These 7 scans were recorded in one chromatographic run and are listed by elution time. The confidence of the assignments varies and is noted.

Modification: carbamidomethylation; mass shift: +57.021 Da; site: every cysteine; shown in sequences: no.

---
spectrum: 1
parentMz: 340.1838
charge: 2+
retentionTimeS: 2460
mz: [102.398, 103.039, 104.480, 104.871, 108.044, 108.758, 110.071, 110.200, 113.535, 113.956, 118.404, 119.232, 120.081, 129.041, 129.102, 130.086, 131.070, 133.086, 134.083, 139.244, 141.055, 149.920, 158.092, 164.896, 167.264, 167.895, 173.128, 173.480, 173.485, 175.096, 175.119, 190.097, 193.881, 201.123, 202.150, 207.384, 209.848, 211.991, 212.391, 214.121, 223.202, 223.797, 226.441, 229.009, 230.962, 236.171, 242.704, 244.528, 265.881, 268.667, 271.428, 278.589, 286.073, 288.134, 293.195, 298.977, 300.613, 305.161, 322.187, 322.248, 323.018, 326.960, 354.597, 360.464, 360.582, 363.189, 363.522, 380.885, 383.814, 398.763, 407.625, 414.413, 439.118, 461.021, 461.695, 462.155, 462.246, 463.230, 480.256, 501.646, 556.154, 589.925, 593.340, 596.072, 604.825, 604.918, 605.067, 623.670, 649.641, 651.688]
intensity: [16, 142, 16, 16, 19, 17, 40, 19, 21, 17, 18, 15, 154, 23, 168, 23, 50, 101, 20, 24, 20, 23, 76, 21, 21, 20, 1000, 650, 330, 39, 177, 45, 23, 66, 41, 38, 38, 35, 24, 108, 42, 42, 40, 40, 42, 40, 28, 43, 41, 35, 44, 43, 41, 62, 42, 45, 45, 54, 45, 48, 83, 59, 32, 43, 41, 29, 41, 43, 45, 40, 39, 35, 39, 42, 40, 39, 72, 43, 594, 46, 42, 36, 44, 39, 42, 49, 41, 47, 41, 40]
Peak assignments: no ion series assigned
Peptide matches: unassigned

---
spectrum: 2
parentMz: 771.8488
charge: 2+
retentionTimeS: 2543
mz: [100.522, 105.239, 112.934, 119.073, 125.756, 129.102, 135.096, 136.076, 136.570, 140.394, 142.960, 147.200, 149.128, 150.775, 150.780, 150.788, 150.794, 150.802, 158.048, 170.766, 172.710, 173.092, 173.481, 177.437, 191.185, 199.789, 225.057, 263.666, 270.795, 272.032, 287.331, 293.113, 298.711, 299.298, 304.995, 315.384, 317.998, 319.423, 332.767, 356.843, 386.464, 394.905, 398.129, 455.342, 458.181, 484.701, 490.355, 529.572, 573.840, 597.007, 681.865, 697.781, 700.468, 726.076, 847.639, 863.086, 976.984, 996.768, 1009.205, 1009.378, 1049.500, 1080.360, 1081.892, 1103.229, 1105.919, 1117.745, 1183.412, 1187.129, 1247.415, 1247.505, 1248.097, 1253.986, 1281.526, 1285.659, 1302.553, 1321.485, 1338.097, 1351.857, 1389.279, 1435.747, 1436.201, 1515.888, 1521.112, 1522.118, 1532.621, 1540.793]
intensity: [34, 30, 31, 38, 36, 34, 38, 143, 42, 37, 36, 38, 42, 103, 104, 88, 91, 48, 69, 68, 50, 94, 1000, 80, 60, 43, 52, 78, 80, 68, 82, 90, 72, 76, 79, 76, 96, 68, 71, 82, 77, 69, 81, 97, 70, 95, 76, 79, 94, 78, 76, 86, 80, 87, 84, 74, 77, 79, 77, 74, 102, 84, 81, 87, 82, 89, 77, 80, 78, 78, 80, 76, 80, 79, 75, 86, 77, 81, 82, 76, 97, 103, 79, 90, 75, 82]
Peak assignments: no ion series assigned
Peptide matches: no confident match

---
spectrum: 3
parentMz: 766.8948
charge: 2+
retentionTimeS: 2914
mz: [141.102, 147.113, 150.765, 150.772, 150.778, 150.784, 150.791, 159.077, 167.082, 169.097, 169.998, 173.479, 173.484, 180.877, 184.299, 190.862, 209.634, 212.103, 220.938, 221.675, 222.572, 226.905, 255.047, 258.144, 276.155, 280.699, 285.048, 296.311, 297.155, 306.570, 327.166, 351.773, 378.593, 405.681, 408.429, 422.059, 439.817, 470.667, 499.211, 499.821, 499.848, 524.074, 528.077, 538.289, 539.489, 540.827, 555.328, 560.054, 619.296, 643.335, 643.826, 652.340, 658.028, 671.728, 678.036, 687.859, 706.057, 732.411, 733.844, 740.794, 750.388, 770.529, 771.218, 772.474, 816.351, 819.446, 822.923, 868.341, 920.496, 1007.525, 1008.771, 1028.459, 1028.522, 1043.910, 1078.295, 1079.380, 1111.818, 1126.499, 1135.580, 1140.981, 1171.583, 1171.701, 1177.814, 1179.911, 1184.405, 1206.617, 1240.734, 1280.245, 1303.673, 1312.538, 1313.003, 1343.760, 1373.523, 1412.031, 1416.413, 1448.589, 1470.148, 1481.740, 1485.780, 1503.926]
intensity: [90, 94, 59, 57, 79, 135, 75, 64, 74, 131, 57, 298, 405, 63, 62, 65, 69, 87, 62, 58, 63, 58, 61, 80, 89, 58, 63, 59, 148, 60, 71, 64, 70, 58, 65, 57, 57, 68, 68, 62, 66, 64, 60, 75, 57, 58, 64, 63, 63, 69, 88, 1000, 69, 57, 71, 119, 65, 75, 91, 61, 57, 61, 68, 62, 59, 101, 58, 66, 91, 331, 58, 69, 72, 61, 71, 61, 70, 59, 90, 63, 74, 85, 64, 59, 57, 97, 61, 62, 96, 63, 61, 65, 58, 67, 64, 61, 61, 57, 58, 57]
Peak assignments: no ion series assigned
Peptide matches: none found

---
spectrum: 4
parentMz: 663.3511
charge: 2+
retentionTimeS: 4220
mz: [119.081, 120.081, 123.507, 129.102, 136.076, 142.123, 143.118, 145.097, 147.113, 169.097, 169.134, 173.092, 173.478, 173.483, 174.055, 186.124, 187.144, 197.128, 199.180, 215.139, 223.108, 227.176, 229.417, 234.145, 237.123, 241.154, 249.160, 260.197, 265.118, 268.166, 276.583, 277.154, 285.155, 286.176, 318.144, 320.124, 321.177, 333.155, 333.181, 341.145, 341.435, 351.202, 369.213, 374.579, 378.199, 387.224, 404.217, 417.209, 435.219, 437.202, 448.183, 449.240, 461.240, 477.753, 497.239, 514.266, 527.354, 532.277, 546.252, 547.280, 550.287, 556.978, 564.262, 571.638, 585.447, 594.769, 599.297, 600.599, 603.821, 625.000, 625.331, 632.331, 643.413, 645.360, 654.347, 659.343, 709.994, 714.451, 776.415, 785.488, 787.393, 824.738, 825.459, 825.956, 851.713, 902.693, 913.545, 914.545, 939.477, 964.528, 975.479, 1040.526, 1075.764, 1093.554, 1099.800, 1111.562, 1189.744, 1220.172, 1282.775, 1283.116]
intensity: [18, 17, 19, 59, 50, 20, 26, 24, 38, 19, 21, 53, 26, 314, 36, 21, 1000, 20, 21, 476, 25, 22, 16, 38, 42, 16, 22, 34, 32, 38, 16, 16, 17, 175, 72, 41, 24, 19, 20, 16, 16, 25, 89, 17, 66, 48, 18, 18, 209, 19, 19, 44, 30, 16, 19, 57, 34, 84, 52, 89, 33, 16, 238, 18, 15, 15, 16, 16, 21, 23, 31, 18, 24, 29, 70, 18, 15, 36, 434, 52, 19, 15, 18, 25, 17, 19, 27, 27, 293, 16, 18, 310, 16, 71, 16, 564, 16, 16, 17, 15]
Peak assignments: no ion series assigned
Peptide matches: none found

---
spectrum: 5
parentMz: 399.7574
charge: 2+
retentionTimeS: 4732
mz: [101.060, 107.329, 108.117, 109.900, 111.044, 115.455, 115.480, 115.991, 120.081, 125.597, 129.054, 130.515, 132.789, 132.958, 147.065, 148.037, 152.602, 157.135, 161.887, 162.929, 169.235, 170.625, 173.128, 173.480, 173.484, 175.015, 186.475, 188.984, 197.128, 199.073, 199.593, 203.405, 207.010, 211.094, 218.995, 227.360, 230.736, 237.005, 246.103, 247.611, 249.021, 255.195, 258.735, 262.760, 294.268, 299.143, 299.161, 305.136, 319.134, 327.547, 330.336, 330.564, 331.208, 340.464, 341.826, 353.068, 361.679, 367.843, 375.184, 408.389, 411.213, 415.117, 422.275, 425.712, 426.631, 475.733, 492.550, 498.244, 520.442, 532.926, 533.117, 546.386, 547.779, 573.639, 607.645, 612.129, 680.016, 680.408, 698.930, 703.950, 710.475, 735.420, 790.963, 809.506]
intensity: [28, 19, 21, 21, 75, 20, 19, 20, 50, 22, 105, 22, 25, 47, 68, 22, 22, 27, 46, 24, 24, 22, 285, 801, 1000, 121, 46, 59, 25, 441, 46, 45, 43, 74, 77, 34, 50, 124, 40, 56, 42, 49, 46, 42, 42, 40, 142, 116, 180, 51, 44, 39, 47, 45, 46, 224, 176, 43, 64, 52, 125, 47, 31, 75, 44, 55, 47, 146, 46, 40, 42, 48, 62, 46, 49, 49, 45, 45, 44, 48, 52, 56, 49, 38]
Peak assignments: no ion series assigned
Peptide matches: no peptide assigned

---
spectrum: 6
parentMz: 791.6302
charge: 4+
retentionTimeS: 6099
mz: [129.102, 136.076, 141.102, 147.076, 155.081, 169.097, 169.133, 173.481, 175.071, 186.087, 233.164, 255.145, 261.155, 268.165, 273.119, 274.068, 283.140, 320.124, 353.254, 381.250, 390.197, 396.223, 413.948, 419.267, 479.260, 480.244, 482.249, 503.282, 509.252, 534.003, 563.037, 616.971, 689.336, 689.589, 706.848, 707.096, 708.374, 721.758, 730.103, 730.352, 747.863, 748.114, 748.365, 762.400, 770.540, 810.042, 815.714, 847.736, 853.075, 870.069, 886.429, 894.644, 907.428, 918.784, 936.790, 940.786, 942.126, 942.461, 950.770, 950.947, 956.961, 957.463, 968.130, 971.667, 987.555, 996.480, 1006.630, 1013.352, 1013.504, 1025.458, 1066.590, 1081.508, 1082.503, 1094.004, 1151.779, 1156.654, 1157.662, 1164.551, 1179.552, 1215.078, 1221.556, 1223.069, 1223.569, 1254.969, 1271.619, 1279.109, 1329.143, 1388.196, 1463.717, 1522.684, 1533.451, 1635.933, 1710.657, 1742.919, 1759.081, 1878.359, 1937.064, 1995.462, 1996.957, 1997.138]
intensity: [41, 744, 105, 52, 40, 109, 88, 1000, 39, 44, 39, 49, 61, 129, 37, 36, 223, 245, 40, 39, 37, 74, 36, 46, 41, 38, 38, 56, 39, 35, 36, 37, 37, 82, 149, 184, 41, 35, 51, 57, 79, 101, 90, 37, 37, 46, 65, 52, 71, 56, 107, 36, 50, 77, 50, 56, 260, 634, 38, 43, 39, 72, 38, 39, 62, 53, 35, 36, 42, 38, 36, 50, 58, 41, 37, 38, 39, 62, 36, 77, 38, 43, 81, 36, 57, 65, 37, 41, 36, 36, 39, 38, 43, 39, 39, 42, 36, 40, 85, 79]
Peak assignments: no ion series assigned
Peptide matches: no confident match

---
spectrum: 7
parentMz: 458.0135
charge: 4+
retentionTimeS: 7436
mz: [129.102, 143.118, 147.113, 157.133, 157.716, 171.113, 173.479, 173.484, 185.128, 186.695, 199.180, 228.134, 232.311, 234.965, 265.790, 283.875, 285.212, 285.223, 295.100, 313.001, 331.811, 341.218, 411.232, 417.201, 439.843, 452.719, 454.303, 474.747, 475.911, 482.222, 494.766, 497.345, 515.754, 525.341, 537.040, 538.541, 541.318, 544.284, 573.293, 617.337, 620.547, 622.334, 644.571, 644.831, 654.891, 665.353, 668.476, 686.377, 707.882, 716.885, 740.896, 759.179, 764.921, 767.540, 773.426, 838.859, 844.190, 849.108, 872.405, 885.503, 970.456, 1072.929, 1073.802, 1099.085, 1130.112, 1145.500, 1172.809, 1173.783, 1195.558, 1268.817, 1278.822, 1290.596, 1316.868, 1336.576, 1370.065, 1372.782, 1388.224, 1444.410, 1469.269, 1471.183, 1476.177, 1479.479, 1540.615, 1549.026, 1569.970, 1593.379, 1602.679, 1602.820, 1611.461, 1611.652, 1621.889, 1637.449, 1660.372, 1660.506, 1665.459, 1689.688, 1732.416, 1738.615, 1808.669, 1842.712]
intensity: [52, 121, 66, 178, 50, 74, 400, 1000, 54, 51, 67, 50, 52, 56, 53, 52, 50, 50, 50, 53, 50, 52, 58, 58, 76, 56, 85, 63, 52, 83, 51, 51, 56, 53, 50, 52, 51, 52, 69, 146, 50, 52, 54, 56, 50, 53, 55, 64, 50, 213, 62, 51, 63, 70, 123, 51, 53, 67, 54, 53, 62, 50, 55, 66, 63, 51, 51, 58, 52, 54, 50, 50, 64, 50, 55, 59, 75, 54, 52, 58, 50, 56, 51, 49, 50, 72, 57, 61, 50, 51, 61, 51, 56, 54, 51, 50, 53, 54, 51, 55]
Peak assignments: no ion series assigned
Peptide matches: no reliable match

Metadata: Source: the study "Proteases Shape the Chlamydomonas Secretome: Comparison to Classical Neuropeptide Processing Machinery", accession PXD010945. Species sampled: Chlamydomonas reinhardtii. The enzyme used for digestion was trypsin. The fragmentation method was HCD, and the measurements were made on Orbitrap Fusion.